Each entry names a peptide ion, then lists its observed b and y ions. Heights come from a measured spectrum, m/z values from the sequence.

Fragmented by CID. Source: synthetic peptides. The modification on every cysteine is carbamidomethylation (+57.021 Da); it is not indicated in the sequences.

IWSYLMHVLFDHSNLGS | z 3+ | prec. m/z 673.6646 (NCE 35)
276.16	2	y3
300.17	100	b2
365.16	1	y7++
387.20	8	b3
390.20	9	y4
438.70	4	y8++
466.23	7	b7++
477.23	6	y5
495.24	4	y9++
515.76	20	b8++
544.77	7	y10++
550.27	14	b4
572.30	25	b9++
613.30	5	y11++
614.29	24	y6
645.84	37	b10++
663.35	19	b5
678.82	2	y12++
703.35	8	b11++
729.32	6	y7
771.88	9	b12++
794.39	6	b6
815.40	13	b13++
816.90	27	y14++
872.42	69	b14++
876.38	16	y8
931.45	8	b7
953.45	53	y16++
957.47	33	b16++
989.47	8	y9
1030.52	7	b8
1088.54	3	y10
1143.60	4	b9
1225.60	1	y11
1290.67	1	b10
1405.70	1	b11

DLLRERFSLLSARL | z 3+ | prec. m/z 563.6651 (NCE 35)
180.12	1	y3++
229.12	19	b2
280.18	2	y5++
288.20	2	y2
314.18	3	b5++
342.20	10	b3
359.24	10	y3
392.23	61	b6++
446.27	100	y4
453.77	3	y8++
465.76	12	b7++
498.30	93	b4
509.28	27	b8++
531.82	92	y9++
559.36	29	y5
565.82	1	b9++
596.35	46	y10++
622.36	45	b10++
627.35	35	b5
665.88	87	b11++
672.44	33	y6
674.40	11	y11++
701.40	65	b12++
730.94	4	y12++
759.47	33	y7
779.45	13	b13++
906.54	32	y8
930.52	4	b7
1017.55	1	b8
1062.64	1	y9

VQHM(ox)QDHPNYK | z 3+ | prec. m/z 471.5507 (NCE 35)
147.11	1	y1
183.10	1	b3++
228.13	9	b2
261.14	1	y4++
310.18	1	y2
329.67	6	y5++
365.19	2	b3
378.16	2	b6++
387.18	1	y6++
424.22	2	y3
446.69	6	b7++
451.21	12	y7++
495.22	1	b8++
512.23	1	b4
521.27	12	y4
524.73	10	y8++
552.24	5	b9++
593.26	100	y9++
633.77	7	b10++
640.29	2	b5
657.29	3	y10++
658.33	5	y5
755.31	2	b6
773.36	1	y6
892.37	1	b7
901.42	1	y7
989.43	1	b8
1048.45	1	y8

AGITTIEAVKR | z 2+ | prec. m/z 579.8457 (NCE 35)
175.12	10	y1
242.15	8	b3
303.21	11	y2
343.20	11	b4
358.23	4	y6++
402.28	13	y3
408.75	23	y7++
444.25	7	b5
459.27	100	y8++
473.32	44	y4
515.82	36	y9++
544.33	31	y10++
557.33	21	b6
602.36	78	y5
686.37	4	b7
715.45	61	y6
757.41	6	b8
816.49	71	y7
856.48	12	b9
917.54	56	y8
984.57	4	b10
1030.63	2	y9

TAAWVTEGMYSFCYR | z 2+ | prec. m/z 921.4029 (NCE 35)
338.18	8	y2
430.21	6	b4
498.21	32	y3
529.28	23	b5
542.22	1	y8++
630.32	6	b6
645.28	45	y4
657.27	4	y10++
706.80	3	y11++
732.31	73	y5
759.37	20	b7
799.84	37	y12++
816.39	7	b8
835.36	13	y13++
895.38	85	y6
947.43	18	b9
1026.42	25	y7
1083.44	97	y8
1110.49	29	b10
1197.52	18	b11
1212.48	46	y9
1313.53	100	y10
1344.59	9	b12
1412.60	41	y11
1504.62	9	b13
1598.68	6	y12
1667.69	4	b14
1669.71	2	y13

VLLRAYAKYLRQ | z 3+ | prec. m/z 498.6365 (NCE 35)
147.08	1	y1
213.16	6	b2
241.68	1	b4++
277.19	1	b5++
290.17	9	y4++
303.18	8	y2
326.24	1	b3
354.21	9	y5++
389.73	6	y6++
394.24	1	b7++
416.26	39	y3
458.29	2	b8++
471.26	4	y7++
482.34	6	b4
506.78	1	y8++
539.82	13	b9++
553.38	4	b5
579.32	100	y4
584.83	5	y9++
596.37	2	b10++
641.37	53	y10++
674.42	8	b11++
697.92	41	y11++
707.42	12	y5
716.45	15	b6
778.46	6	y6
787.48	49	b7
915.58	12	b8
941.52	1	y7
1012.56	1	y8
1078.64	1	b9

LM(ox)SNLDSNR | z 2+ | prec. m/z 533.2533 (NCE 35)
175.12	1	y1
246.11	1	y4++
261.13	12	b2
289.16	2	y2
348.16	4	b3
376.19	14	y3
403.19	1	y7++
462.20	4	b4
476.71	15	y8++
491.22	23	y4
575.29	7	b5
604.30	9	y5
690.31	8	b6
718.35	11	y6
777.34	1	b7
805.38	100	y7
891.39	1	b8
952.42	2	y8

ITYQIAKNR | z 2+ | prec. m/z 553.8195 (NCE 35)
175.12	43	y1
215.14	9	b2
289.16	16	y2
301.19	6	y5++
365.22	8	y6++
378.20	2	b3
417.26	25	y3
446.75	98	y7++
488.29	83	y4
497.28	100	y8++
506.26	71	b4
601.38	51	y5
619.34	5	b5
690.38	7	b6
729.44	26	y6
818.48	6	b7
892.50	29	y7
932.52	9	b8
993.55	5	y8

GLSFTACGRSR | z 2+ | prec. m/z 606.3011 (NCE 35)
171.11	2	b2
175.12	11	y1
258.14	26	b3
262.15	33	y2
318.16	23	y5++
353.67	21	y6++
404.20	32	y7++
405.21	5	b4
418.25	3	y3
475.27	25	y4
477.73	62	y8++
506.26	17	b5
519.25	1	b10++
521.25	100	y9++
577.30	19	b6
635.30	32	y5
706.34	22	y6
737.33	4	b7
794.35	4	b8
807.39	29	y7
950.45	28	b9
954.46	5	y8
1037.48	35	b10
1041.49	4	y9

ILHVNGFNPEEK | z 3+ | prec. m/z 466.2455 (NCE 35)
147.11	1	y1
203.10	1	y3++
227.18	5	b2
232.15	1	b4++
251.63	26	y4++
276.16	7	y2
289.18	2	b5++
308.65	19	y5++
317.69	1	b6++
364.23	4	b3
391.22	15	b7++
405.20	4	y3
410.70	3	y7++
448.24	43	b8++
496.77	8	b9++
502.25	100	y4
517.25	2	y9++
561.29	7	b10++
577.35	16	b5
585.78	11	y10++
616.29	79	y5
625.81	5	b11++
634.37	15	b6
642.32	21	y11++
763.36	3	y6
781.44	17	b7
820.38	1	y7
895.48	8	b8
934.43	1	y8
1033.49	1	y9
1121.57	1	b10

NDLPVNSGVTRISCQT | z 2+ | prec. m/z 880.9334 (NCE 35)
248.12	1	y2
343.16	13	b3
408.15	6	y3
440.21	2	b4
495.19	7	y4
511.26	1	y9++
539.28	3	b5
577.30	1	b11++
608.27	9	y5
611.80	1	y11++
653.33	2	b6
661.33	1	y12++
677.36	1	b13++
709.86	100	y13++
740.36	4	b7
757.38	4	b14++
764.37	17	y6
766.40	43	y14++
797.38	1	b8
821.40	31	b15++
823.91	2	y15++
865.42	15	y7
896.45	2	b9
964.49	5	y8
997.49	3	b10
1021.51	16	y9
1108.54	14	y10
1153.60	19	b11
1222.58	20	y11
1266.68	30	b12
1321.65	3	y12
1353.71	14	b13
1418.71	42	y13
1513.74	7	b14
1531.79	1	y14
1641.80	1	b15
1646.82	1	y15